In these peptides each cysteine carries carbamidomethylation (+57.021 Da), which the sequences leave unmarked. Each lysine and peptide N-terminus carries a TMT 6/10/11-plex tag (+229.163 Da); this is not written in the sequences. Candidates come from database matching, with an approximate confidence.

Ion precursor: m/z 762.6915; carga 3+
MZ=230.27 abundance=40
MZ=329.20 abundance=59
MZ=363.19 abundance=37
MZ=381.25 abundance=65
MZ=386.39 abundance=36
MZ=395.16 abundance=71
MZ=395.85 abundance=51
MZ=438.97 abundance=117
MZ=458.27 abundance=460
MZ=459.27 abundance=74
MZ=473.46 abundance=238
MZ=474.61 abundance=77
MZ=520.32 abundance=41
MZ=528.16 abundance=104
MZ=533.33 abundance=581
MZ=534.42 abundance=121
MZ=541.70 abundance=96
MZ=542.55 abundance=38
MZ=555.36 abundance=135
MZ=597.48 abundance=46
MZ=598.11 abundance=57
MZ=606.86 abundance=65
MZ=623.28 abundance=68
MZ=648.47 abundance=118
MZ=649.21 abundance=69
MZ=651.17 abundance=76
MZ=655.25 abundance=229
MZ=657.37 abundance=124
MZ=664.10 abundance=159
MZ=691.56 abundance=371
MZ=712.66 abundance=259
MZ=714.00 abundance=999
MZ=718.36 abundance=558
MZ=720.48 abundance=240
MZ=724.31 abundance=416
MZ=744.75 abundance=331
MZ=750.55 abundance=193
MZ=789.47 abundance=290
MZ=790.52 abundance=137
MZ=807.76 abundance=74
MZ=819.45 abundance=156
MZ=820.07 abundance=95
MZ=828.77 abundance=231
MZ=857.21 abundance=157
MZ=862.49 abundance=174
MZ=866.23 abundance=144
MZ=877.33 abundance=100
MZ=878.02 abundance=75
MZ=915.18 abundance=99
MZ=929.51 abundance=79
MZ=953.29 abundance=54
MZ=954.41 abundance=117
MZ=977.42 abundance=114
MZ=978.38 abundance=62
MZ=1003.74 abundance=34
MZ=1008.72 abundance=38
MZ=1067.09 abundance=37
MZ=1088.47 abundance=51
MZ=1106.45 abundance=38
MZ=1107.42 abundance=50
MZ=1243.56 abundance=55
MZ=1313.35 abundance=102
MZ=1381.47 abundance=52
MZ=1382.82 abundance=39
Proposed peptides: {"VEPPHSS(+79.97)HEDLTDGLSTR": 0.70, "VEPPHS(+79.97)SHEDLTDGLSTR": 0.30}
The fragments leave the site open.
Peak identities, assuming the first: y5 at 533.33 | b2 at 458.27 | b5 at 789.47 | b10^2 at 712.66 | b11-H3PO4^2 at 720.48 | b7-H3PO4^2 at 473.46 | b13-H3PO4^2 at 828.77 | b9^2 at 655.25 | y8 at 862.49 | b10-H3PO4^2 at 664.10 | b14-H3PO4^2 at 857.21 | y16-H3PO4^2 or y15^2 at 866.23 | b5+i at 790.52 | b3 at 555.36 | y5+i at 534.42 | y6 at 648.47 | b6^2 at 438.97 | y9 at 977.42 | b13^2 at 877.33 | y16^2 at 915.18 | b8-H3PO4^2 at 541.70 | b12^2 at 820.07 | b5^2 at 395.16 | y9+i at 978.38 | b1 at 329.20 | y11 at 1243.56 | y10 at 1106.45 | y3 at 363.19

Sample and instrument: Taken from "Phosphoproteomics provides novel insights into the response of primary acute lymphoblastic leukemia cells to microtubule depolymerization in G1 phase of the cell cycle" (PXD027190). The sample was taken from Homo sapiens. Digestion protease: trypsin. Instrument = Orbitrap Fusion Lumos. Low-resolution MS/MS; allow 0.5 m/z on fragment masses.